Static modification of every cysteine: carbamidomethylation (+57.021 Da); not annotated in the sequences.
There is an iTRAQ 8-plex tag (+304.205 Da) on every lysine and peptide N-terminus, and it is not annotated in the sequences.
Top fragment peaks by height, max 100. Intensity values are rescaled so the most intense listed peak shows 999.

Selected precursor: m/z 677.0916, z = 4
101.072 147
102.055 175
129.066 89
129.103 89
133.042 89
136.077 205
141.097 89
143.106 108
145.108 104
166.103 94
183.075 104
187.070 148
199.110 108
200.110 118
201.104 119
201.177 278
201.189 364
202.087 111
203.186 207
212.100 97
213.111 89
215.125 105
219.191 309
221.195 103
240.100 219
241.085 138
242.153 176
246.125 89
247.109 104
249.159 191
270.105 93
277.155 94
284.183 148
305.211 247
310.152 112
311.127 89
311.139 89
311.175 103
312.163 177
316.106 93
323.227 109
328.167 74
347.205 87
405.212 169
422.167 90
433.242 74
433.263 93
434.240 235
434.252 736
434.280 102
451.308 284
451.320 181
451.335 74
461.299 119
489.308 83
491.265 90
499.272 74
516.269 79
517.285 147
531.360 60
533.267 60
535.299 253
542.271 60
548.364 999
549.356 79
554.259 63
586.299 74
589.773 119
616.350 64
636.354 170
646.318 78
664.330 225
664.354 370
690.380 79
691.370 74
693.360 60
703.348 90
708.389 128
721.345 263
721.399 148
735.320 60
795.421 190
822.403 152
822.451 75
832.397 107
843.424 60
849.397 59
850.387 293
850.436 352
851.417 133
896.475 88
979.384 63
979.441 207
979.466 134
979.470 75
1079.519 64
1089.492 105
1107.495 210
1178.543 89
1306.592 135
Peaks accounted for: 102.06 [Imm-E] | 133.04 [Imm-C(cam)] | 136.08 [Imm-Y] | 305.21 [whole tag] | 405.21 [QYL internal] | 434.25 [b1] | 434.28 [y1-NH3] | 451.32 [y1] | 517.29 [b2-H2O] | 533.27 [QYLQ internal] | 535.30 [b2] | 548.36 [y2] | 636.35 [a3] | 646.32 [b3-H2O] | 664.35 [b3] | 690.38 [y3-H2O] | 691.37 [y3-NH3] | 703.35 [b4-H2O] | 708.39 [y3] | 795.42 [y4] | 822.40 [a5] | 832.40 [b5-H2O] | 850.39 [b5] | 896.48 [y5] | 979.44 [b6] | 1089.49 [b7-H2O] | 1107.50 [b7] | 1178.54 [b8] | 1306.59 [b9]
Rank 1: ETEGEEQAQYLQVTSCPK (99%)
Monoisotopic mass: 2704.3475 Da
Precursor mass error: -3.8 ppm
Intensity explained: 40%
Cleavages seen: 13 of 17
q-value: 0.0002
Neutral mass: 2704.337 Da

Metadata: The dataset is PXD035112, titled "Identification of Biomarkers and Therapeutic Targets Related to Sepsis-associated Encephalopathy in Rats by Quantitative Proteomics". Taxon: Rattus norvegicus. Recorded for this sample: strain: Sprague-Dawley; material: whole brain tissue; time: 24 h after surgery; mixed groups: cecal ligation and puncture sepsis and sham surgery. Digested with trypsin. Measurements were performed with TripleTOF 5600 as the instrument.